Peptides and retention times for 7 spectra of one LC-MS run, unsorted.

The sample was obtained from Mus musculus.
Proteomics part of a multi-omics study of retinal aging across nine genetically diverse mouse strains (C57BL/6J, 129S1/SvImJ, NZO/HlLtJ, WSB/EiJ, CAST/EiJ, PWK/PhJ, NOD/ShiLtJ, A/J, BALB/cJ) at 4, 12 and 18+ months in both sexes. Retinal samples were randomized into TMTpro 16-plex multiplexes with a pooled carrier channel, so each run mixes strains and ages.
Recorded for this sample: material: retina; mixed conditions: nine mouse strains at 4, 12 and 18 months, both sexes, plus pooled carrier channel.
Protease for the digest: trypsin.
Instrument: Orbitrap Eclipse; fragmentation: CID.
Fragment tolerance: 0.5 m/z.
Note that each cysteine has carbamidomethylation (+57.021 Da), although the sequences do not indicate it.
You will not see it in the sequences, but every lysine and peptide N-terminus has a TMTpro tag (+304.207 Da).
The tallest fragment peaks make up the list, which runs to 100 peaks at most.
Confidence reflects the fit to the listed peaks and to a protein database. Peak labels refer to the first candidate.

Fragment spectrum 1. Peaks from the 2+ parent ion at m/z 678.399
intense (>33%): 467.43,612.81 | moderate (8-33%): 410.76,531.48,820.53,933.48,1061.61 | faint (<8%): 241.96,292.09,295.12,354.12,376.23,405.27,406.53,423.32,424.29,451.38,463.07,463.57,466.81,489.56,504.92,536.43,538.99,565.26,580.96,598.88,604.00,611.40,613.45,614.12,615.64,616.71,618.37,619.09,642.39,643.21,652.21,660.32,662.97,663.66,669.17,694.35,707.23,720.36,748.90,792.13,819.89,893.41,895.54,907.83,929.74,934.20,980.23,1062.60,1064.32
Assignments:
295.12	y2+
405.27	y3-H2O+
423.32	y3+
424.29	y3+ isotope
463.07	b2+
707.23	b4+
820.53	b5+
933.48	b6+
1061.61	b7+
1062.60	b7+ isotope
Plausible peptides: {"ASPFLLQYI": "confident, 99%"}
tR = 143.3 min

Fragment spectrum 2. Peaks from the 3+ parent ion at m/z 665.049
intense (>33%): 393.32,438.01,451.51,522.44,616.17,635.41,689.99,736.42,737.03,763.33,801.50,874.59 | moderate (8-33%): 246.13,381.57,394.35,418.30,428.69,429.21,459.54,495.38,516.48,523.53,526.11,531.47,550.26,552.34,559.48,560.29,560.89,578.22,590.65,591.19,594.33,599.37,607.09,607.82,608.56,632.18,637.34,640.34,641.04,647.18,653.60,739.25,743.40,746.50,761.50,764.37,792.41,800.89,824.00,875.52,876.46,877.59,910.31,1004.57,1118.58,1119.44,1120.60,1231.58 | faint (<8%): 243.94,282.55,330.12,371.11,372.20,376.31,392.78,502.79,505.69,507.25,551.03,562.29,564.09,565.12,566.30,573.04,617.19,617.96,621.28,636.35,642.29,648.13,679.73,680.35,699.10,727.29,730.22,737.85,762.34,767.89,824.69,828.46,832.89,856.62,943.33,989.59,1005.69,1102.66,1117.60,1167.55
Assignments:
246.13	y2+
376.31	y3-NH3+
393.32	y3+
394.35	y3+ isotope
418.30	b1+
502.79	y8++
522.44	y4+
523.53	y4+ isotope
531.47	b2+
559.48	b7++
607.09	b8-H2O++
616.17	b8++
635.41	y5+
636.35	y5+ isotope
736.42	b10++
761.50	b4+
762.34	b4+ isotope
763.33	y6+
764.37	y6+ isotope
800.89	b11++
856.62	b5-H2O+
874.59	b5+ or b12++
876.46	y7+
877.59	y7+ isotope
910.31	b13++
989.59	b6+
1004.57	y8+
1005.69	y8+ isotope
1117.60	b7+
Plausible peptides: {"LLETIDQLQLEFAR": "confident, 99%"}
tR = 144.9 min

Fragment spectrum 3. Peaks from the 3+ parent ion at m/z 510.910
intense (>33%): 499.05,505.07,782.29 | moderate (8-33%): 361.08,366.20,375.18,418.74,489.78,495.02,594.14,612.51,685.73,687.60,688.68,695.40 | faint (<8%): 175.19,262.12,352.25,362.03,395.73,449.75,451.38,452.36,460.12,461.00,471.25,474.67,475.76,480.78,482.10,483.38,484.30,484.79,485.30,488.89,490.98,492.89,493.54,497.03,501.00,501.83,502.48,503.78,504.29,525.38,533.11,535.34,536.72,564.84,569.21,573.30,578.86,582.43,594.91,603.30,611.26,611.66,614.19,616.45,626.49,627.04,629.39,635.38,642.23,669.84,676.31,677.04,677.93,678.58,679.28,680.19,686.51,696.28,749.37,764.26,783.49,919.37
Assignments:
175.19	y1+
262.12	y2+
375.18	y3+ or b4++
418.74	b5++
489.78	b6-H2O++
495.02	y8-H2O++
499.05	b6++
505.07	parent-H2O+++
525.38	b2+
535.34	y4+
578.86	b7++
612.51	b3+
635.38	b8++
695.40	y5+
696.28	y5+ isotope
749.37	b4+
782.29	y6+
783.49	y6+ isotope
919.37	y7+
Plausible peptides: {"GYSHSCCLSR": "confident, 99%"}
tR = 28.1 min

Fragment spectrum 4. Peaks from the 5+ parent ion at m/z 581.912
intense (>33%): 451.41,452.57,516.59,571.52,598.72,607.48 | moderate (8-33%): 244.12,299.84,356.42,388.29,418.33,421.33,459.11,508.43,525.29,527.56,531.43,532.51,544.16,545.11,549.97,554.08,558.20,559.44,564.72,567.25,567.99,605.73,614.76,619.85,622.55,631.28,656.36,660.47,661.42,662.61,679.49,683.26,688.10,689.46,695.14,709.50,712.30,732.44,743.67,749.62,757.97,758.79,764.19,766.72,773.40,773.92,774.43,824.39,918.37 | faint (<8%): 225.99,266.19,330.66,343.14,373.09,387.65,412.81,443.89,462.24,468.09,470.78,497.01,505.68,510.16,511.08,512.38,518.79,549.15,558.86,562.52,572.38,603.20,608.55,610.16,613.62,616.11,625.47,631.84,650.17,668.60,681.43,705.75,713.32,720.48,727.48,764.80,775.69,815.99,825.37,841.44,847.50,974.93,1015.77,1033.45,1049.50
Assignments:
299.84	y2++
418.33	b1+
421.33	y4++
451.41	y1+
527.56	y6++
531.43	b2+
532.51	b2+ isotope
607.48	y7++
660.47	b3+
661.42	b3+ isotope
688.10	b9++
709.50	y9++
766.72	y10++
773.40	b11++
841.44	y4+
Plausible peptides: {"LLENEETQINGFCIVENFK": "confident, 99%"}
tR = 128.0 min

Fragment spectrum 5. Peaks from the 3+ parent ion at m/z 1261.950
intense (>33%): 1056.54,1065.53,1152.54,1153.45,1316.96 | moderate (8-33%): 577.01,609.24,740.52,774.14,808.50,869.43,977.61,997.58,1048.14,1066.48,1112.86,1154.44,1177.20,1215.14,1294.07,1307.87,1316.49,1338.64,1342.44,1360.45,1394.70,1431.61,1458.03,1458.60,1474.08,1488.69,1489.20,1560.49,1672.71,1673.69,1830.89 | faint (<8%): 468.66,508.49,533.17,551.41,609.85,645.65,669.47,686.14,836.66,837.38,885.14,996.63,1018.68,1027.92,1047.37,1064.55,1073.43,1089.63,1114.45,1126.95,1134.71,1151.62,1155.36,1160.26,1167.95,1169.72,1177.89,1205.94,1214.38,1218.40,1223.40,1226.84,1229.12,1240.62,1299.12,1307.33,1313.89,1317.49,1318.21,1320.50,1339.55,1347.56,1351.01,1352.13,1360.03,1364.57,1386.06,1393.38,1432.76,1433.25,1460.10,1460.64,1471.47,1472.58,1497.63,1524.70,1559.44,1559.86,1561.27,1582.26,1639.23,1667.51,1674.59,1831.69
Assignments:
551.41	b2+
577.01	y8++
609.24	y3+
740.52	y4+
808.50	b4+
869.43	y5+
977.61	y15++
1027.92	y16++
1056.54	y17++
1065.53	y7+
1066.48	y7+ isotope
1112.86	y18++
1152.54	y8+
1153.45	y8+ isotope
1177.20	y19++
1316.96	b21++
1338.64	y9+
1339.55	y9+ isotope
1360.45	b22++
1394.70	y23++
1431.61	b10+
1432.76	b10+ isotope
1458.60	b24++
1460.10	y24++
1488.69	y25++
1524.70	y11+
1672.71	b12+
1673.69	b12+ isotope
1830.89	b14+
1831.69	b14+ isotope
Plausible peptides: {"VFAWGMGTNYQLGTGQDEDAWSPVEMTGK": "confident, 99%"}
tR = 136.1 min

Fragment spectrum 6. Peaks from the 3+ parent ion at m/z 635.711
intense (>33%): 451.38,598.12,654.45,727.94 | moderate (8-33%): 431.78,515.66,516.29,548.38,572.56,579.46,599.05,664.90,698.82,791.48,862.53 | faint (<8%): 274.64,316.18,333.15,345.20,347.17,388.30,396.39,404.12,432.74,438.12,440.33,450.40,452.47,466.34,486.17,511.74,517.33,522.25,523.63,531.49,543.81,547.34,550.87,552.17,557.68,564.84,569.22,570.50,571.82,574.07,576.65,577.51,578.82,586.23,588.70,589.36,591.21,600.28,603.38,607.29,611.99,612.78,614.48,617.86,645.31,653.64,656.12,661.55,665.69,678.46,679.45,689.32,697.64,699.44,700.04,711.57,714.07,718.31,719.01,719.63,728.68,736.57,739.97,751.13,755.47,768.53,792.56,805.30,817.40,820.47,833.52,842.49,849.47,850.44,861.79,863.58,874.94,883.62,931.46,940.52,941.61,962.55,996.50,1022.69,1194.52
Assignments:
431.78	b5++
451.38	y1+
452.47	y1+ isotope
522.25	y6++
547.34	b2-H2O+
598.12	b8++ or y2+
614.48	y8++
654.45	b9++
678.46	b3+
679.45	b3+ isotope
711.57	y3+
768.53	y4+
791.48	b4+
792.56	b4+ isotope
862.53	b5+
863.58	b5+ isotope
883.62	y5+
1194.52	b8+
Plausible peptides: {"FILLACDGLFK": "confident, 99%"}
tR = 135.1 min

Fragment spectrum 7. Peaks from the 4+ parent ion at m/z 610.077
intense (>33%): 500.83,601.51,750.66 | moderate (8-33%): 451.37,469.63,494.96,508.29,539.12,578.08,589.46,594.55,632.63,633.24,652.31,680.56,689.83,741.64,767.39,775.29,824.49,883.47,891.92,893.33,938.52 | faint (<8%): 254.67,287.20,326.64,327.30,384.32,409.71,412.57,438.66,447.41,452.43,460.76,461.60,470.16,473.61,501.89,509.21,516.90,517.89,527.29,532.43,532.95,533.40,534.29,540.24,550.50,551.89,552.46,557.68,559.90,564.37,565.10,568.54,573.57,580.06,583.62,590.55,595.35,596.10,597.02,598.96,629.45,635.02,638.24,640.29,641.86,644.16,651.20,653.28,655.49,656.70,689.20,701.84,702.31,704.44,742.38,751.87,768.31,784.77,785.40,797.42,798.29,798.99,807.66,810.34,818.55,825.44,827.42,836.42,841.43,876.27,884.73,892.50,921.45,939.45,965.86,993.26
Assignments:
451.37	y1+
452.43	y1+ isotope
500.83	y10+++
508.29	y2+
509.21	y2+ isotope
578.08	y7++
652.31	b3+
653.28	b3+ isotope
655.49	y3+
750.66	y10++
767.39	b4+
768.31	b4+ isotope
824.49	b5+
825.44	b5+ isotope
891.92	b13++
893.33	y13++
938.52	b6+
939.45	b6+ isotope
Plausible peptides: {"SFLDGNPTFAHQYFGK": "confident, 99%"}
tR = 96.1 min